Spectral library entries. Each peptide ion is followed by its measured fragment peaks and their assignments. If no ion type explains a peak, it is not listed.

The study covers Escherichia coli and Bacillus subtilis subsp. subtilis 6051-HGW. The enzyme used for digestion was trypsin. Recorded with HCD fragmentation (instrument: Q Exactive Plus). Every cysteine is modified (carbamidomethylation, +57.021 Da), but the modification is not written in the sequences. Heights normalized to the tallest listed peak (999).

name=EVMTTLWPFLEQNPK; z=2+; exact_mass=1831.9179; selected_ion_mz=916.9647
mass/charge | Abund | ion
:--- | :--- | :---
159.091 | 41 | imm W
201.123 | 128 | a2
211.108 | 34 | b2-18
229.118 | 154 | b2
244.165 | 49 | y2
358.209 | 68 | y3
360.159 | 53 | b3
443.197 | 37 | b4-18
469.244 | 39 | y4-17
486.267 | 74 | y4
487.258 | 51 | int(PFLE)
544.236 | 75 | b5-18
615.310 | 107 | y5
657.325 | 99 | b6-18
675.336 | 44 | b6
728.390 | 61 | y6
729.359 | 86 | int(PFLEQN)
843.412 | 40 | b7-18
861.420 | 36 | b7
875.471 | 37 | y7
955.489 | 33 | y8-17
972.513 | 999 | y8
1141.574 | 39 | y9-17
1158.591 | 477 | y9
1271.673 | 111 | y10
1372.726 | 79 | y11
1473.777 | 61 | y12
Certainty: very strong